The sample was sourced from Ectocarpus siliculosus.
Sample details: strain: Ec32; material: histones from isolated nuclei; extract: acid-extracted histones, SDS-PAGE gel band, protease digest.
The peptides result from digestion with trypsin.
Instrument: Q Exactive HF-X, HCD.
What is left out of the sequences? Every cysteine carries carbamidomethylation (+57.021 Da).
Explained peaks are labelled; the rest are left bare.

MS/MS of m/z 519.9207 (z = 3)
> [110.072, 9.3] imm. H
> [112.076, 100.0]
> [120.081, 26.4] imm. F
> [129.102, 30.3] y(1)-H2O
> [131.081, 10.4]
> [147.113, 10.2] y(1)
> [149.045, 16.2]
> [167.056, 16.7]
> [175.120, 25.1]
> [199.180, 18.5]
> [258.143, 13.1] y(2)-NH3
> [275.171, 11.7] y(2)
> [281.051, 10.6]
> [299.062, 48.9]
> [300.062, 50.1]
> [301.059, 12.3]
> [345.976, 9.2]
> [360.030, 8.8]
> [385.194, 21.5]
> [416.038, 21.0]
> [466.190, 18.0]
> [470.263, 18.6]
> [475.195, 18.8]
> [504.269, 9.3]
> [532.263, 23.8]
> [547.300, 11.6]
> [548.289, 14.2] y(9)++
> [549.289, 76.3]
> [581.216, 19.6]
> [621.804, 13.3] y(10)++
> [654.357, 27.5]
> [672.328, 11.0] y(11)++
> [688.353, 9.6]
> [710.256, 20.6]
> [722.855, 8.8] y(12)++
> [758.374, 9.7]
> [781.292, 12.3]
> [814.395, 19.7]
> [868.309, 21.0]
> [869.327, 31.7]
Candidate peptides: {"[Acetyl]-ATTM[Oxidation]ARPPFHDQK": 0.99}
Formula: C67H104N20O21S; Precursor error: -0.2 ppm; Explained intensity: 17%; Residues whose order the peaks leave open: A5-D11